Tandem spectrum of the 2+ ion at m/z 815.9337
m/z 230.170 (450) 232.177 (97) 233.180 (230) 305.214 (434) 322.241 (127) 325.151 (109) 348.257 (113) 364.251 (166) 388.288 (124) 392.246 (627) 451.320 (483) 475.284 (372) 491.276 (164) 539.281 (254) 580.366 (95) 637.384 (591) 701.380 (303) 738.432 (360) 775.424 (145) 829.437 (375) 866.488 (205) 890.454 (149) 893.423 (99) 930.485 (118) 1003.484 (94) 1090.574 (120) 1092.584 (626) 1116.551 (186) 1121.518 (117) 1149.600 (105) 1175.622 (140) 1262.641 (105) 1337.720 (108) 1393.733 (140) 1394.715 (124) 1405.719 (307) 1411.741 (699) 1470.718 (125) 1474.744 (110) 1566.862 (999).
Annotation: 451.320 is y1 | 580.366 is y2 | 637.384 is y3 | 738.432 is y4 | 866.488 is y5 | 1092.584 is y7 | 392.246 is b1 | 539.281 is b2 | 1175.622 is y8-CH4SO | 475.284 is b2-CH4SO | 701.380 is b4-CH4SO | 829.437 is b5-CH4SO | 930.485 is b6-CH4SO | 1116.551 is b8-CH4SO | 364.251 is a1 | 305.214 is intact tag
Peptide candidates:
  (tmtpro)-SM(ox)PEQTGEK(tmtpro) | 0.99
Modified residues: a TMTpro tag on the N-terminus, oxidation on M2 and a TMTpro tag on K9 | Error: -0.0 ppm | Matched intensity: 52% | Backbone bonds with an ion: 7 of 8 | Measured neutral mass: 1629.853 Da | Order not fixed by the main ion series: P3-E4

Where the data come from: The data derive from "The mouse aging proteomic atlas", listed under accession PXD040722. This one is from Mus musculus. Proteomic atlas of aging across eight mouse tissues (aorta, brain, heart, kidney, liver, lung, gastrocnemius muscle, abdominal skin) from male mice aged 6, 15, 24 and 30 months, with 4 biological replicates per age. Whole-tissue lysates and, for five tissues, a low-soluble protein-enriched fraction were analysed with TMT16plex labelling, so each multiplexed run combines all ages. Sample details: strain: C57BL/6J; genotype: wild type; mixed in run: ages 6, 15, 24 and 30 months. Digestion enzyme: trypsin. Data acquired on Orbitrap Fusion Lumos.